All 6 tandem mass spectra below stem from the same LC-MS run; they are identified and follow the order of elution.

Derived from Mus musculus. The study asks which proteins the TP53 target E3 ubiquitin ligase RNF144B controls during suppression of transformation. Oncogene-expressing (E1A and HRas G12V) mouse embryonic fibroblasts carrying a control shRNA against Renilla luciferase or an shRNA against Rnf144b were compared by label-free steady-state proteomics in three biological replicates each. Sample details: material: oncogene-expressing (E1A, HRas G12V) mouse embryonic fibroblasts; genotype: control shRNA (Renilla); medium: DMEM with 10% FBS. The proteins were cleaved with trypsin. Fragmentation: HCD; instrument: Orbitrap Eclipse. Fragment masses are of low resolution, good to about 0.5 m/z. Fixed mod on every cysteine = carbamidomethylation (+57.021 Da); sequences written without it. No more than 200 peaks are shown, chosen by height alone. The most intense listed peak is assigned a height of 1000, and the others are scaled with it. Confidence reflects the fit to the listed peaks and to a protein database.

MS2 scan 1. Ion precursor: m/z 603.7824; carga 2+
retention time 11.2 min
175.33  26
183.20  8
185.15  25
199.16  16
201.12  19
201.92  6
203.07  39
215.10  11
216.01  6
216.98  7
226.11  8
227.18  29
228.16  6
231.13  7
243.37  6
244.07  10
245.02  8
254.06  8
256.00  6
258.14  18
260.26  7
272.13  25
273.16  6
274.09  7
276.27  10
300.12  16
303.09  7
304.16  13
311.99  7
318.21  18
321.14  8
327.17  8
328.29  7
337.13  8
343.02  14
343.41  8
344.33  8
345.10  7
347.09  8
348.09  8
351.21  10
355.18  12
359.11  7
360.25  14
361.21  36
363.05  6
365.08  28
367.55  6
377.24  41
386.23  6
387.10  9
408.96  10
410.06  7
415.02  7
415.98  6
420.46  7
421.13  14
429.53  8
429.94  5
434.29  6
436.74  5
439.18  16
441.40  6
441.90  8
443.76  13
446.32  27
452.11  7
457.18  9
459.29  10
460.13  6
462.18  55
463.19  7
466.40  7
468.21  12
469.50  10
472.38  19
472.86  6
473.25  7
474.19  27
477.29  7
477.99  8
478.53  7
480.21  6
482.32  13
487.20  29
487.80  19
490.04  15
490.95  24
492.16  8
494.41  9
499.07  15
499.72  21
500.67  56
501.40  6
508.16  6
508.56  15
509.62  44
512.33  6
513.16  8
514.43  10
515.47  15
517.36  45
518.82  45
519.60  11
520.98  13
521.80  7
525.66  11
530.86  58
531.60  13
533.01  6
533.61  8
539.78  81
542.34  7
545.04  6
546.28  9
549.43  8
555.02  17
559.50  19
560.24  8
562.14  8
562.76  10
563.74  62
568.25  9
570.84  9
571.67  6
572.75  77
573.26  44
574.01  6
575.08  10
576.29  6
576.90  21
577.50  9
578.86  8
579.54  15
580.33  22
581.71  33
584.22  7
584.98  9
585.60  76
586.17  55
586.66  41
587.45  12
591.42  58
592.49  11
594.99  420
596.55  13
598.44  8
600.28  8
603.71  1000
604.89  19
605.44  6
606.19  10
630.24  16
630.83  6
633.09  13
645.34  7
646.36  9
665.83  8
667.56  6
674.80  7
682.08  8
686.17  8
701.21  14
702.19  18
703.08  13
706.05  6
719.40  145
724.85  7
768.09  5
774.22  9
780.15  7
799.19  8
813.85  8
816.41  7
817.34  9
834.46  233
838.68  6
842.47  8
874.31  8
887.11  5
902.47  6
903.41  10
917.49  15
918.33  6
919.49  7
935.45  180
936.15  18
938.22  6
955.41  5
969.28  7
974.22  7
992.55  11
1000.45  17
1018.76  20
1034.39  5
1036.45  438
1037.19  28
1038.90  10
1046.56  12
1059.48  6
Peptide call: AVTTDQETGER (99%)
Fragment annotation:
b3	272.13
y2	304.16
b4-H2O	355.18
y3	361.21
y4	462.18
y4+i	463.19
y9(2+)	518.82
y5-H2O	573.26
y5	591.42
y5+i	592.49
precursor-H2O(2+)	594.99
y6	719.40
y7	834.46
b9	903.41
y8-H2O	917.49
y8-H2O+i	918.33
y8	935.45
y9	1036.45

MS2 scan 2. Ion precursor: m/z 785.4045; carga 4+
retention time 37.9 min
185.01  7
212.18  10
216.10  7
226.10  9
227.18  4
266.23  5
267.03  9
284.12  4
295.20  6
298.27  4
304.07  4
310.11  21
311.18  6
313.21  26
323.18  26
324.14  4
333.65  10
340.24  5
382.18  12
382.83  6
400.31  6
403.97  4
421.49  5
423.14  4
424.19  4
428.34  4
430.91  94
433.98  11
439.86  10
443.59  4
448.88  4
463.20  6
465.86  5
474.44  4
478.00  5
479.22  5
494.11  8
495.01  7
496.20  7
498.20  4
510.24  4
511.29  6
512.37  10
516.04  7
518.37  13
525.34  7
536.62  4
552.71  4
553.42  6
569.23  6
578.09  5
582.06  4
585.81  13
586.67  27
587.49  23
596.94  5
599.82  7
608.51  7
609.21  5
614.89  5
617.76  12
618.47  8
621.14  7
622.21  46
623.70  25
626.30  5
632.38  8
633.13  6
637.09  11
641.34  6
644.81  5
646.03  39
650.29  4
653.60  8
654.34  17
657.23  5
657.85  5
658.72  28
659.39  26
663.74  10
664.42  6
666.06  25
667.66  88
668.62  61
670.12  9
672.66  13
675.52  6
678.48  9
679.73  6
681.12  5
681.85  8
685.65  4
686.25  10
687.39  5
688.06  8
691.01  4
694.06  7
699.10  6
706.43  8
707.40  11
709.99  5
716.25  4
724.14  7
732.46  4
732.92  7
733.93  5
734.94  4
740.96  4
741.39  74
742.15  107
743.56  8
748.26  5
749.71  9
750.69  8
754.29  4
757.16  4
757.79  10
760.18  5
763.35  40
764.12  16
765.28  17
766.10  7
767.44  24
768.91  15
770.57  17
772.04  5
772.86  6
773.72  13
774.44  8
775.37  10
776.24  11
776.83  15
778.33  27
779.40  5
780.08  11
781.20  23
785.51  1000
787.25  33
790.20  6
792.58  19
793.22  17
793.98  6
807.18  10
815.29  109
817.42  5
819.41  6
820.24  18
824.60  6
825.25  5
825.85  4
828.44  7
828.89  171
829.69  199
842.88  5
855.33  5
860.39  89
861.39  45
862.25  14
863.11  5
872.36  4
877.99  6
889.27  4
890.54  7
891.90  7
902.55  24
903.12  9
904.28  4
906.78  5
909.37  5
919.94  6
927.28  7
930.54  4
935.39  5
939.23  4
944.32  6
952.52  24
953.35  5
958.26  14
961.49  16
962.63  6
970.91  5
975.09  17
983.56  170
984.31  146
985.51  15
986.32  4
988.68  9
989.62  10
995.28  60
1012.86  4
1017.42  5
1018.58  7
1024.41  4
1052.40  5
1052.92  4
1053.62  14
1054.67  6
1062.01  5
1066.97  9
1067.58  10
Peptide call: GRRPTTPAPTPTTPPQPPDPSQPPPGPMQH via the M+1 peak (90%)
Fragment annotation:
y2	284.12
y8(2+)	430.91
y5	569.23
y6	666.06
y14(2+)	741.39
y7	763.35
b15(2+)	765.28
b23(3+)	792.58
b16(2+)	828.89
y8	860.39
y8+i	861.39
y17(2+)	902.55
b19(2+)	983.56

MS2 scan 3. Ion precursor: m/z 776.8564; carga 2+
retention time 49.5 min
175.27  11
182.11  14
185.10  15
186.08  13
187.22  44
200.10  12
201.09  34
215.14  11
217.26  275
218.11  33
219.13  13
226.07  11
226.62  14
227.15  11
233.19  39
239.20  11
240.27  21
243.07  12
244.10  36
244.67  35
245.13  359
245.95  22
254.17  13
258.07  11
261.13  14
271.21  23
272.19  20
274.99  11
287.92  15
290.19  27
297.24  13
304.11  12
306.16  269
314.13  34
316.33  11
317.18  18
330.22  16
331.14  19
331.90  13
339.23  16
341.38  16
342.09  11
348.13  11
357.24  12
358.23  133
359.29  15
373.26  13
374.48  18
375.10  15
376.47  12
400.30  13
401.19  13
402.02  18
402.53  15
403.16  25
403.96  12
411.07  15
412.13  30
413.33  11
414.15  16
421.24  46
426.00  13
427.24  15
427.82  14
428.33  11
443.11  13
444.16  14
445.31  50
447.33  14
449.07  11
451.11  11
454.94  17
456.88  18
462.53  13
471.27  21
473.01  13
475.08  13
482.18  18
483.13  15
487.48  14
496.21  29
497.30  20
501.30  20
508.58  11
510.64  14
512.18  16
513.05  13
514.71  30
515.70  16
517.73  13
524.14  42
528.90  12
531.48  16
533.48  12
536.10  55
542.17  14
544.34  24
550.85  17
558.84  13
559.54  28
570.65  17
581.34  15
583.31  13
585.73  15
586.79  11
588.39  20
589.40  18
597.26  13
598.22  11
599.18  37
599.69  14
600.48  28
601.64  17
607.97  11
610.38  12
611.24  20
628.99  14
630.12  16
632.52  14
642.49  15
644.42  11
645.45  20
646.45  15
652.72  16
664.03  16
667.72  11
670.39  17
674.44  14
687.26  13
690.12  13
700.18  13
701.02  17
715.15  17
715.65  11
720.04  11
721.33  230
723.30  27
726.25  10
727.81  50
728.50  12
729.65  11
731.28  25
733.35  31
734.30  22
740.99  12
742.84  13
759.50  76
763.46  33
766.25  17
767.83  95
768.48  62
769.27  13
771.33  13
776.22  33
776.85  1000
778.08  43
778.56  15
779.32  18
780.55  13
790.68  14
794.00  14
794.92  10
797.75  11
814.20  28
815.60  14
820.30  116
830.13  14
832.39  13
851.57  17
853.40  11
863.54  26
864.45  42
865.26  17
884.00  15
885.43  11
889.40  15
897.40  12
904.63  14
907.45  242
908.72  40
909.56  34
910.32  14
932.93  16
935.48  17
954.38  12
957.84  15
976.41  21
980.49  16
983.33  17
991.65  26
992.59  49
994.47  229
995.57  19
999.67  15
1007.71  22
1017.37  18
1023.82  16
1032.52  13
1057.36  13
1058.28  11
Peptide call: PFLSNSSVGQDDMR (99%)
Fragment annotation:
a2	217.26
b2-H2O	227.15
b2	245.13
y2	306.16
a3	330.22
b3	358.23
b3+i	359.29
y3	421.24
b4-H2O	427.24
b4	445.31
y4	536.10
y6	721.33
b7	733.35
precursor-H2O(2+)	767.83
y7	820.30
y8	907.45
y9	994.47
y9+i	995.57

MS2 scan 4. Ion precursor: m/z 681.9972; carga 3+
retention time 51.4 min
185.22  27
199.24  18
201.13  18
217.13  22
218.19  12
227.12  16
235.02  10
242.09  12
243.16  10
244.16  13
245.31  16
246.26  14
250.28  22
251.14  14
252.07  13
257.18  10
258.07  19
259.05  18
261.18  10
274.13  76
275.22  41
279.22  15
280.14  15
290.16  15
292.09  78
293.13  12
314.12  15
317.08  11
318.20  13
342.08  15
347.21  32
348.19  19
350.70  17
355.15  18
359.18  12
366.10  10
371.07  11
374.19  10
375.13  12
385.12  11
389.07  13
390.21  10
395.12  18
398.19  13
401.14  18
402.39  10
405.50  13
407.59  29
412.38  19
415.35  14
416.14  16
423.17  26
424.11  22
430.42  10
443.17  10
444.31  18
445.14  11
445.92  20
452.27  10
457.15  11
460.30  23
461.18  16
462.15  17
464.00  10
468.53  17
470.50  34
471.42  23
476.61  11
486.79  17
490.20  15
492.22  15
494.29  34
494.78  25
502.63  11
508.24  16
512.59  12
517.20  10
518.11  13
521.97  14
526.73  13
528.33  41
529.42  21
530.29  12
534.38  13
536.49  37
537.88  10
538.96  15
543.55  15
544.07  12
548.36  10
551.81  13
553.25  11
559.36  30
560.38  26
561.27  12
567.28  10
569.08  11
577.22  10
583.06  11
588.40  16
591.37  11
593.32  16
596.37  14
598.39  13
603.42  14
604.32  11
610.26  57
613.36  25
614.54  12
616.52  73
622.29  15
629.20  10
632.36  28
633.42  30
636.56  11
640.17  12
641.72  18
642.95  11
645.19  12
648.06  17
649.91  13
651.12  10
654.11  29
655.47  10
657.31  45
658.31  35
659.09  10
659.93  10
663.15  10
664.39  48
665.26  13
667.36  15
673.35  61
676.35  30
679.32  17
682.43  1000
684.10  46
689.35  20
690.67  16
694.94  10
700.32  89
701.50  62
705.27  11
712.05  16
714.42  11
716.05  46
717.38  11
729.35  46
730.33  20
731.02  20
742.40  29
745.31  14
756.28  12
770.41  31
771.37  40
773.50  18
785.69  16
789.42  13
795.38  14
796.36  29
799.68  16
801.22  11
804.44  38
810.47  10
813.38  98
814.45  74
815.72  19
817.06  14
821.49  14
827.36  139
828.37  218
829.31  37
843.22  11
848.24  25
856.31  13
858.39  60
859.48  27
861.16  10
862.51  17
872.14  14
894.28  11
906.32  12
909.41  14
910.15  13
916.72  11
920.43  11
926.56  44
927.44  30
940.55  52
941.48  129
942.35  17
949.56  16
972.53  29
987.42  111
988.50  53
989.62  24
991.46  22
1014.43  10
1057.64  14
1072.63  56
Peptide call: RATDN[Deamidated]GLEEMILSSNHQK (95%)
Fragment annotation:
b4	444.31
b9(2+)	494.29
y5	613.36
y5+i	614.54
b11(2+)	616.52
y6	700.32
b7	729.35
b7+i	730.33
y7-NH3	796.36
y7	813.38
y8	926.56
y8+i	927.44
b9	987.42
b9+i	988.50
y9	1057.64

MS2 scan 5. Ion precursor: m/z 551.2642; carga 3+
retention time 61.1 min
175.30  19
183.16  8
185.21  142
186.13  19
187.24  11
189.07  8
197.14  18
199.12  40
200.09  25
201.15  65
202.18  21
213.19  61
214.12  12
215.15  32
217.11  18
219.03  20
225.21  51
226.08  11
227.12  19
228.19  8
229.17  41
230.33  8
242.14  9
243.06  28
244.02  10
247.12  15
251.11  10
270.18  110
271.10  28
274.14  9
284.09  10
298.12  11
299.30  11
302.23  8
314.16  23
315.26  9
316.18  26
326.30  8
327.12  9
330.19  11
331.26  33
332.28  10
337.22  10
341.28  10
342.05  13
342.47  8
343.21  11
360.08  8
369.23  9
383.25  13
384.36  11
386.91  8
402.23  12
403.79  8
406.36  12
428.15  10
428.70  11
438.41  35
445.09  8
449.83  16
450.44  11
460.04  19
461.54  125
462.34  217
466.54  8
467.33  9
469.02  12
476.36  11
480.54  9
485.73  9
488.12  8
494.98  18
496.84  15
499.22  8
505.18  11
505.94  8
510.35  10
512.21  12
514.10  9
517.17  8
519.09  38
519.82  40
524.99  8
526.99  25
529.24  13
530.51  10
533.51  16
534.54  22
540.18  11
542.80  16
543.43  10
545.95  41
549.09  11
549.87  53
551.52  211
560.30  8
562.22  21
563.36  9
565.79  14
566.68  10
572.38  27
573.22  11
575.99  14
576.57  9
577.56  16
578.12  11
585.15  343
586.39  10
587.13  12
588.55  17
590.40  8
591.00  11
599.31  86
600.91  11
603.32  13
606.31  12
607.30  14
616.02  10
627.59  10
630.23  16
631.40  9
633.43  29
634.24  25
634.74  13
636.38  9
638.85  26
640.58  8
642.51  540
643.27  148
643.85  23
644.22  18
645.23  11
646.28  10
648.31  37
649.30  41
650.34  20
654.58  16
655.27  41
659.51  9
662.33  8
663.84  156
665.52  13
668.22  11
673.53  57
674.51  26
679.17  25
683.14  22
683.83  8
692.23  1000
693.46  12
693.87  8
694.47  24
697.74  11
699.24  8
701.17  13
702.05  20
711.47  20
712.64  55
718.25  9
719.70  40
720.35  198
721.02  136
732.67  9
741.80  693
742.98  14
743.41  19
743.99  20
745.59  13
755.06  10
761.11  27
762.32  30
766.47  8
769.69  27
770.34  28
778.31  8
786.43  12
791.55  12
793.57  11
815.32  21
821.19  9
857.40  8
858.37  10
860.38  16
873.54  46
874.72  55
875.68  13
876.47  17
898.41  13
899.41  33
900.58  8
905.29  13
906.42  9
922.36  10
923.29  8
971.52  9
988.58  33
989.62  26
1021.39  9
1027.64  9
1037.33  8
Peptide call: GLVVDMN[Deamidated]GFEEERR (90%)
Fragment annotation:
b4(2+)	185.21
b3	270.18
y2	331.26
y7(2+) or y11(3+)	461.54
y9(2+)	585.15
y10(2+)	642.51
y11(2+)	692.23
y12(2+)	741.80

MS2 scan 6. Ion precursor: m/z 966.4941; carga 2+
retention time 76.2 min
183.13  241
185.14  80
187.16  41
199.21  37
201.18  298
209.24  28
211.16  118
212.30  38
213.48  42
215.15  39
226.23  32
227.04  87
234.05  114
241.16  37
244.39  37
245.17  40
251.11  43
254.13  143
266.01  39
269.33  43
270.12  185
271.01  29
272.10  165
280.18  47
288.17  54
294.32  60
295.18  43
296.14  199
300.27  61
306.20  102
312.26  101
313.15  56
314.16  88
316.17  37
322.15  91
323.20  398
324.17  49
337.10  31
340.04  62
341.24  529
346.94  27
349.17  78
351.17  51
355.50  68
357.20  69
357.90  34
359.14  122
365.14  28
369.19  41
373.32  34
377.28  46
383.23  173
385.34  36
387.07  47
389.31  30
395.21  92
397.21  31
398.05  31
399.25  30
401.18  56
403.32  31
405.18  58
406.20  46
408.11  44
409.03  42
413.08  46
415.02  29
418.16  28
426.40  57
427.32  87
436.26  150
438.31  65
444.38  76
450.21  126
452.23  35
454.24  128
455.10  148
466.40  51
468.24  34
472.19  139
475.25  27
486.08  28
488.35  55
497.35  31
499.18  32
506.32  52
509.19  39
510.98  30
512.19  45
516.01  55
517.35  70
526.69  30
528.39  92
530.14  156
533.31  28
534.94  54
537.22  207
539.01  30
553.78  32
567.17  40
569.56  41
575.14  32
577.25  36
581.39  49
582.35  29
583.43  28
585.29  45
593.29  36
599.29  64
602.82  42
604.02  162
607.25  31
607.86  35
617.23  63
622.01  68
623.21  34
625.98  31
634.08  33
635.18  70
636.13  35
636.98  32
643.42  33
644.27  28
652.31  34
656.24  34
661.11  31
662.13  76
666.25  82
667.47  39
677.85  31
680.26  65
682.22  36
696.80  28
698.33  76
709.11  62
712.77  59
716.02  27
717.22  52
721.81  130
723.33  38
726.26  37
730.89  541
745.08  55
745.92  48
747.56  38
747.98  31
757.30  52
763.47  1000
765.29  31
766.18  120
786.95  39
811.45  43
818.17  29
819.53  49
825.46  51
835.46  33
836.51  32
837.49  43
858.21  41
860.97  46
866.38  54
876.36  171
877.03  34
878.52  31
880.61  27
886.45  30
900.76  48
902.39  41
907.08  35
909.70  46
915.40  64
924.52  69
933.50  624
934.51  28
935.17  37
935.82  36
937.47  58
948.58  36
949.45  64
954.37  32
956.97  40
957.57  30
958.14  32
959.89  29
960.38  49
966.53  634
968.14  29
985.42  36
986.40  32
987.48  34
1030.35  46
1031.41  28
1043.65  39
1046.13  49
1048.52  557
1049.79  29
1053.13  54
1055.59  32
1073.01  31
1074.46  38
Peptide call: LSLSAPLTTN[Deamidated]GLPESTDSK (98%)
Fragment annotation:
b2-H2O	183.13
b2	201.18
y2	234.05
b3-H2O	296.14
b3	314.16
y3	349.17
b4-H2O	383.23
y4	450.21
b5-H2O	454.24
b5	472.19
y5	537.22
y6	666.25
y14(2+)	730.89
y7	763.47
y8	876.36
y9	933.50
y9+i	934.51
y10	1048.52